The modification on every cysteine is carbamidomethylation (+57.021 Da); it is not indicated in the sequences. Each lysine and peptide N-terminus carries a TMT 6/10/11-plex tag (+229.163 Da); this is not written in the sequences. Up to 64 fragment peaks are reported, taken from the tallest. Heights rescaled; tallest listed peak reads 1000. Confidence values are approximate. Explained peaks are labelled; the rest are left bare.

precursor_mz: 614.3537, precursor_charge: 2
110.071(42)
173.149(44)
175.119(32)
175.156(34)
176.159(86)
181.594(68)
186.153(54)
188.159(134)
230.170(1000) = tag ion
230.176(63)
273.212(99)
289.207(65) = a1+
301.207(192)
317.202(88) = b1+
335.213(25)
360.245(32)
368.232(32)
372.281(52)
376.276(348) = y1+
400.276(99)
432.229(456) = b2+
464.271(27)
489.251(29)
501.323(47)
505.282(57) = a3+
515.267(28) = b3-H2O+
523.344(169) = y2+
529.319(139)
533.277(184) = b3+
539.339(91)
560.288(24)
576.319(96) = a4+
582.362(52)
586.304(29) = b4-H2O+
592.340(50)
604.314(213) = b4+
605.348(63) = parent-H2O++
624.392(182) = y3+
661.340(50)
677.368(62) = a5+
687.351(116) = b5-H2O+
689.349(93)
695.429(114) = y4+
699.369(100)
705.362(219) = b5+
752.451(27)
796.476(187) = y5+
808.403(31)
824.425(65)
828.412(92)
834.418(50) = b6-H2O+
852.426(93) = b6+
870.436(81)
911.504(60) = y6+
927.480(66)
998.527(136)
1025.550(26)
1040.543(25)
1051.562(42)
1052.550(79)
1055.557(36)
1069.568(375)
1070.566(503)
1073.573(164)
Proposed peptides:
1. SDTATFK (99%)
Monoisotopic mass: 1226.6912 Da
Precursor mass error: +1.3 ppm
Cleavages seen: 6 of 6
Order not fixed by the main ion series: none

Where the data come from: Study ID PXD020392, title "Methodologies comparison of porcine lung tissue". Taxonomy: Sus scrofa domesticus. Sample conditions: material: lung tissue; tmt mix: control and hydrogen sulfide inhalation lung samples; fraction: fraction 4. The protease used was trypsin. MS/MS on Orbitrap Fusion Lumos, fragmentation by HCD.